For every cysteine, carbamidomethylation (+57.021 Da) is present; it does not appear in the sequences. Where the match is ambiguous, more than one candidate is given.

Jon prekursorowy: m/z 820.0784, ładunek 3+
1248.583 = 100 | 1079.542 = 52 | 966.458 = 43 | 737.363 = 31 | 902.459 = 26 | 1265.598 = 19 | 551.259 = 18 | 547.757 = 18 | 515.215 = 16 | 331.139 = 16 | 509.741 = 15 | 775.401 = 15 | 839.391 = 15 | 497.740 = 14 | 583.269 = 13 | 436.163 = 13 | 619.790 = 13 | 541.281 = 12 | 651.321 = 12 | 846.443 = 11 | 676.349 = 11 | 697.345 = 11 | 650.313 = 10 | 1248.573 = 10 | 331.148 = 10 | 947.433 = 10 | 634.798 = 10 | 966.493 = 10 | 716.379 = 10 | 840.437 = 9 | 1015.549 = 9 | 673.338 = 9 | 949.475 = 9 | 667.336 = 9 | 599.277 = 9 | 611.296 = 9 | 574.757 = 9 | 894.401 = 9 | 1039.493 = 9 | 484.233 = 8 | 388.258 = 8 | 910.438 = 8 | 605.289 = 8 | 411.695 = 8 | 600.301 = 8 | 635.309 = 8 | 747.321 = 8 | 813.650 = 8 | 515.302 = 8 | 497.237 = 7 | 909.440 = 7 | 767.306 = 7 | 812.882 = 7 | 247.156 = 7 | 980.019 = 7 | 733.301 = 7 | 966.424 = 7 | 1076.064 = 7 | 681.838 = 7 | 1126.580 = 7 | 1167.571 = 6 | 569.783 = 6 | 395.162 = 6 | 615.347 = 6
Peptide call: FCDARPFVTATIIGATSM(+15.99)DQLK [99%]
Precursor mass error: +4.1 ppm
Bonds covered: 12 of 21
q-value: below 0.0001
Species: Caulobacter vibrioides
Neutral mass: 2457.213 Da
Order not shown by the fragments: F1-C2, D3-P6, T11-I12, A15-T16, M18-D19, Q20-K22
Peak annotations: {"388.258": "y3", "497.237": "b8^2", "547.757": "b9^2", "574.757": "b10-NH3^2", "583.269": "b10^2", "650.313": "y5", "681.838": "b12-NH3^2", "737.363": "y6", "747.321": "b6", "775.401": "b14^2", "894.401": "b7", "902.459": "y9-CH4SO", "909.440": "y8", "910.438": "y8 iso1", "966.458": "y9", "1015.549": "y10-CH4SO", "1076.064": "y20^2", "1079.542": "y10", "1248.583": "b11-H2O"}

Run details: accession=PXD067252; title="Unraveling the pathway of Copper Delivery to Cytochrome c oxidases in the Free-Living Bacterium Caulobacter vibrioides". The biological source of the sample is Caulobacter vibrioides NA1000. Recorded for this sample: strain: NA1000; material: whole cells. Digestion of the proteins employed trypsin. The instrument used was timsTOF Pro.